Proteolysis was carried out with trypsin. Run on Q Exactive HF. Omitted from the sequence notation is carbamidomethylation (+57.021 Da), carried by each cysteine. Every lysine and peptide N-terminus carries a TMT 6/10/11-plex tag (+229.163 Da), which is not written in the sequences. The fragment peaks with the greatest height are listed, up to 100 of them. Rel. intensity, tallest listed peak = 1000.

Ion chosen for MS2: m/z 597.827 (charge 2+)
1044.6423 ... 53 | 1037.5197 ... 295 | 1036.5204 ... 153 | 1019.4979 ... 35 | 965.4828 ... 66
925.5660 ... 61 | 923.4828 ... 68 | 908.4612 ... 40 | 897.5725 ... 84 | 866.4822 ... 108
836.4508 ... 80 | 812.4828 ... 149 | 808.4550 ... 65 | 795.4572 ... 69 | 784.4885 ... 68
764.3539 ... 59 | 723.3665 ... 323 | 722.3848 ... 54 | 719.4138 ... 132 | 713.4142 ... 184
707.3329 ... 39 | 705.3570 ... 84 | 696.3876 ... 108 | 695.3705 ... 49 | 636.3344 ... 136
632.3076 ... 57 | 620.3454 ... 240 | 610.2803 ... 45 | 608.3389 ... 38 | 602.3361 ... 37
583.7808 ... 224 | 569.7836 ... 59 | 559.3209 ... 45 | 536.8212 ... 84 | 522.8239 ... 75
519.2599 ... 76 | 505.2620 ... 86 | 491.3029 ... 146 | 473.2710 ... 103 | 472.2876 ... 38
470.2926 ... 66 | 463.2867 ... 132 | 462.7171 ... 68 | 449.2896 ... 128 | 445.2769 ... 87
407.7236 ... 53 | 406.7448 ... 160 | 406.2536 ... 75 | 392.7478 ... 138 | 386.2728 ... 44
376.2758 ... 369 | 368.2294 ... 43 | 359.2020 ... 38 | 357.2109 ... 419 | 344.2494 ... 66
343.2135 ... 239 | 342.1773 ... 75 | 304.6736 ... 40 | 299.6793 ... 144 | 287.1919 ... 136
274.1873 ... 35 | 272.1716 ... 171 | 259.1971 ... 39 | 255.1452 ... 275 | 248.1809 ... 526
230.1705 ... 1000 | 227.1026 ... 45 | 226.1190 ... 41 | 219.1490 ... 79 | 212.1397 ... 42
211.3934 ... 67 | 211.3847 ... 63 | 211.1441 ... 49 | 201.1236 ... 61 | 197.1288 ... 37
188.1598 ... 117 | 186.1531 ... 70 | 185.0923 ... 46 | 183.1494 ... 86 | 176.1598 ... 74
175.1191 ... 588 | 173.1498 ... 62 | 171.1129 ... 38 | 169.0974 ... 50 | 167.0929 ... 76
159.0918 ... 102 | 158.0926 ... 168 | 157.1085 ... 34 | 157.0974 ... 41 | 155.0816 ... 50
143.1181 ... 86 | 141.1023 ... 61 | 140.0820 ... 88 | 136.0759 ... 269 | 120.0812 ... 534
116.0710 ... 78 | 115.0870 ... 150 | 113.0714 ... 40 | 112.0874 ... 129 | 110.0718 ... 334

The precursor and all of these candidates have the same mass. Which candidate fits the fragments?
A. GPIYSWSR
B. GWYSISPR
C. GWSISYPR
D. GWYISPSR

Choose B, GWYSISPR.

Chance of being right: 99%
Marked peaks:
mz,ion
112.0874,immonium R-NH3
136.0759,immonium Y
157.1085,y_1-H2O
158.0926,y_1-NH3
159.0918,immonium W
175.1191,y_1
230.1705,intact tag
255.1452,y_2-NH3
259.1971,a_1
272.1716,y_2
287.1919,b_1
342.1773,y_3-NH3
359.2020,y_3
445.2769,a_2
472.2876,y_4
473.2710,b_2
559.3209,y_5
608.3389,a_3
636.3344,b_3
695.3705,a_4
705.3570,b_4-H2O
722.3848,y_6
723.3665,b_4
808.4550,a_5
836.4508,b_5
908.4612,y_7
923.4828,b_6